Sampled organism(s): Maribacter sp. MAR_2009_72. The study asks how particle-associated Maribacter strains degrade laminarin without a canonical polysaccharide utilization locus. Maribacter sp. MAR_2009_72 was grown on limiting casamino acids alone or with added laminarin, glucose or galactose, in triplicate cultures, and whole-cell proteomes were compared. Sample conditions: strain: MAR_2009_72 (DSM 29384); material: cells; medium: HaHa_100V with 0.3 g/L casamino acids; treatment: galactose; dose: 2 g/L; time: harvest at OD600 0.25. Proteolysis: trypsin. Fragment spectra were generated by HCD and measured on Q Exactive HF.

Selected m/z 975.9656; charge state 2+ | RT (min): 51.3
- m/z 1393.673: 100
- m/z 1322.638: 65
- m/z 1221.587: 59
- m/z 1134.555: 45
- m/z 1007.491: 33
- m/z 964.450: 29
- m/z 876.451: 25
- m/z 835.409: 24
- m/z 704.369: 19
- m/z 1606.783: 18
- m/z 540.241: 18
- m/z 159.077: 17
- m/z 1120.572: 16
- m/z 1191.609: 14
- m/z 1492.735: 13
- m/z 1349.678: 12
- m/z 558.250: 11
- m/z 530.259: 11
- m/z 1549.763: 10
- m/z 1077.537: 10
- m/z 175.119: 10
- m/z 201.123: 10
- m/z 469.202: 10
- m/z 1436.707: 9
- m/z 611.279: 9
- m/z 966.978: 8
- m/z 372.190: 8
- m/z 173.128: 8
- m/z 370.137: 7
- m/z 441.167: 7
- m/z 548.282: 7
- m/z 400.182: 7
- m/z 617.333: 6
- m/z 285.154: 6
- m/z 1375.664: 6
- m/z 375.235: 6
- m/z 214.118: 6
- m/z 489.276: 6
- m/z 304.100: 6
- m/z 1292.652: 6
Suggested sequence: ASN[Deamidated]AGGVATSGLEMSQNSLR
Conf.: 98%
Modified residues: deamidation on N3; Formula: C77H131N25O32S; Calculated mass: 1949.9113 Da; Error: +2.8 ppm; Backbone bonds with an ion: 16 of 19; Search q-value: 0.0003; Measured neutral mass: 1949.917 Da; Residues the ladder does not order: A1-S2, N3-A4, S18-L19
Fragment ions: 175.12 is y1 | 375.24 is y3 | 489.28 is y4 | 617.33 is y5 | 704.37 is y6 | 835.41 is y7 | 964.45 is y8 | 1077.54 is y9 | 1134.56 is y10 | 1221.59 is y11 | 1322.64 is y12 | 1393.67 is y13 | 1492.74 is y14 | 1549.76 is y15 | 1606.78 is y16 | 159.08 is b2 | 558.25 is b7 | 1375.66 is y13-H2O | 441.17 is b6-H2O | 540.24 is b7-H2O | 611.28 is b8-H2O | 530.26 is a7 | 173.13 is int. SL-CO | 201.12 is int. SL | 214.12 is int. GGV | 285.15 is int. AGGV